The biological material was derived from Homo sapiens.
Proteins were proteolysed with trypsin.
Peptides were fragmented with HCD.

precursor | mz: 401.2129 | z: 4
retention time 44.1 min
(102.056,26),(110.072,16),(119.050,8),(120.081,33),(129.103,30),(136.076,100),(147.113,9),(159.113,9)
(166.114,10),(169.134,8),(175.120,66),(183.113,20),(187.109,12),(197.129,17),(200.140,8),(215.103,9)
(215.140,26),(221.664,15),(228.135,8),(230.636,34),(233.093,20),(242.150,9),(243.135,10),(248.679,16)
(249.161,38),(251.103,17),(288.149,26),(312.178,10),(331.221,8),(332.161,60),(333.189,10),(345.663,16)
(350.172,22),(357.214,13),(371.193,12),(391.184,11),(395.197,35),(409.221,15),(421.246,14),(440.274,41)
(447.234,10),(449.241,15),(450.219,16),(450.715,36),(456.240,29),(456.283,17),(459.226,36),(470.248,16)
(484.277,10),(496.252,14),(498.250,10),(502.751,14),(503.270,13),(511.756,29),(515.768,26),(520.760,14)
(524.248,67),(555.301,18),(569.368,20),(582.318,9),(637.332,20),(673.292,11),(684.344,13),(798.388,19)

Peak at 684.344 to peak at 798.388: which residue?
Taking the difference yields 114.044, in agreement with asparagine (N), residue mass 114.043.

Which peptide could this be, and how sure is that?
YSVVLELNEDHRK (confidence 99%)

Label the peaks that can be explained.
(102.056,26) [Imm-E],(110.072,16) [Imm-H],(119.050,8) [none],(120.081,33) [none],(129.103,30) [y1-H2O],(136.076,100) [Imm-Y],(147.113,9) [y1],(159.113,9) [none]
(166.114,10) [none],(169.134,8) [none],(175.120,66) [none],(183.113,20) [none],(187.109,12) [none],(197.129,17) [none],(200.140,8) [none],(215.103,9) [none]
(215.140,26) [none],(221.664,15) [none],(228.135,8) [none],(230.636,34) [none],(233.093,20) [b2-H2O],(242.150,9) [none],(243.135,10) [none],(248.679,16) [none]
(249.161,38) [none],(251.103,17) [b2],(288.149,26) [none],(312.178,10) [none],(331.221,8) [none],(332.161,60) [b3-H2O],(333.189,10) [none],(345.663,16) [none]
(350.172,22) [b3],(357.214,13) [none],(371.193,12) [none],(391.184,11) [y6-NH3(2+)],(395.197,35) [none],(409.221,15) [none],(421.246,14) [a4],(440.274,41) [y3]
(447.234,10) [y7-H2O(2+)],(449.241,15) [b4],(450.219,16) [none],(450.715,36) [none],(456.240,29) [y7(2+)],(456.283,17) [none],(459.226,36) [none],(470.248,16) [none]
(484.277,10) [none],(496.252,14) [none],(498.250,10) [none],(502.751,14) [none],(503.270,13) [none],(511.756,29) [y8-H2O(2+)],(515.768,26) [none],(520.760,14) [y8(2+)]
(524.248,67) [none],(555.301,18) [y4],(569.368,20) [none],(582.318,9) [none],(637.332,20) [none],(673.292,11) [none],(684.344,13) [y5],(798.388,19) [y6]

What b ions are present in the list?
b2, b3 and b4.

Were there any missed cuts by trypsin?
The peptide has 1, after R12.

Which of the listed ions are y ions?
y1, y3, y4, y5, y6, y7 and y8.

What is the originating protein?
La-related protein 6 (LARP6, Q9BRS8), residues 154 to 166.